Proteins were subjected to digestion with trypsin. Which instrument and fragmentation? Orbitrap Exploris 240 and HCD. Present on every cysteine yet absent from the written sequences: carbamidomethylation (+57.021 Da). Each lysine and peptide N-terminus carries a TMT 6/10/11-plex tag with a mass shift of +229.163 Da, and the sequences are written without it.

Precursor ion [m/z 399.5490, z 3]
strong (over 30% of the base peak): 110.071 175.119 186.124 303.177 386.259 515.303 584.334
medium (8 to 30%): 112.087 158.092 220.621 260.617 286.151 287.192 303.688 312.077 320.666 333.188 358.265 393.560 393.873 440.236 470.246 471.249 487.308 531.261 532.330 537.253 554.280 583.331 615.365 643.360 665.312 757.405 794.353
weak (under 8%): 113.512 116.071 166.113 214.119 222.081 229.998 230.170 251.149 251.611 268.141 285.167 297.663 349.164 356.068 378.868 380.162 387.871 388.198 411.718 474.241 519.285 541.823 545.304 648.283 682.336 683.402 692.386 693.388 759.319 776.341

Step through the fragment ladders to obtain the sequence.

Precursor m/z 399.5490, charge 3+, neutral mass 1195.625 Da.

Start at 19.018 (water plus a proton) and follow the y series from the C-terminus:
y1 175.119: +156.101 = R
y2 303.177: +128.058 = Q
y3 440.236: +137.059 = H
y4 554.280: +114.044 = N
y5 682.336: +128.056 = Q
MH+ exceeds the last y ion by 514.30, corresponding to a gap that fits E + R, or V + W, after taking off the terminal +229.16 (order open)

For the b series, read from the N-terminus and start from a proton (1.007):
b1 287.192: +286.185 = G with the terminal +229.16
b2 386.259: +99.067 = V
b3 515.303: +129.044 = E
b4 643.360: +128.057 = Q
b5 757.405: +114.045 = N
MH+ - H2O - last b ion: 421.22 = an unresolved gap

GVEQNHQR, calculated mass 1195.626 Da, is the peptide that was matched.

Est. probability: 99%
What each peak is: 110.071 is imm H, 112.087 is imm R-NH3, 158.092 is y1-NH3, 175.119 is y1, 220.621 is y3 2+, 230.170 is whole tag, 285.167 is y2-H2O, 286.151 is y2-NH3, 287.192 is b1, 303.177 is y2, 358.265 is a2, 386.259 is b2, 393.873 is p-NH3 3+, 440.236 is y3, 487.308 is a3, 515.303 is b3, 537.253 is y4-NH3, 554.280 is y4, 615.365 is a4, 643.360 is b4, 665.312 is y5-NH3, 682.336 is y5, 757.405 is b5, 794.353 is y6-NH3